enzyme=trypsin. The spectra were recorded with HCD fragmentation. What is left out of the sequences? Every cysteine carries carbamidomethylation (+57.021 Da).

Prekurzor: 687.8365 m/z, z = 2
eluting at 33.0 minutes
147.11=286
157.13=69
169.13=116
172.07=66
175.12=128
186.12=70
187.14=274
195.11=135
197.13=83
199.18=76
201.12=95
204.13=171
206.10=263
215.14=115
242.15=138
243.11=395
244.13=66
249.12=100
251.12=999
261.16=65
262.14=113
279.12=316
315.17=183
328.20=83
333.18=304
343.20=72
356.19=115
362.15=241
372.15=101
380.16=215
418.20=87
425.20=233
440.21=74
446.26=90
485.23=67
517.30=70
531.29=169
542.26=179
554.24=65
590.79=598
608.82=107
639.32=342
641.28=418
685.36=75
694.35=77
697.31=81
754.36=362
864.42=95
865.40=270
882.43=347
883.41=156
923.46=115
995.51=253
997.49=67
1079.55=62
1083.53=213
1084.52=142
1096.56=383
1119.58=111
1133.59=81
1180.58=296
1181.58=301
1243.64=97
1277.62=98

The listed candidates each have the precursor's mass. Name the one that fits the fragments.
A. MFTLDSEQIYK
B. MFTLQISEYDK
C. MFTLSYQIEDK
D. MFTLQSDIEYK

Answer B: MFTLQISEYDK.

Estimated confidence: 0.99
Identified fragments: 147.11 = y1; 262.14 = y2; 425.20 = y3; 554.24 = y4; 641.28 = y5; 754.36 = y6; 882.43 = y7; 995.51 = y8; 1096.56 = y9; 1243.64 = y10; 279.12 = b2; 380.16 = b3; 244.13 = y2-18; 864.42 = y7-18; 865.40 = y7-17; 362.15 = b3-18; 251.12 = a2; 187.14 = internal TL-28; 197.13 = internal TL-18; 201.12 = internal IS; 215.14 = internal TL; 242.15 = internal LQ; 249.12 = internal FT; 343.20 = internal TLQ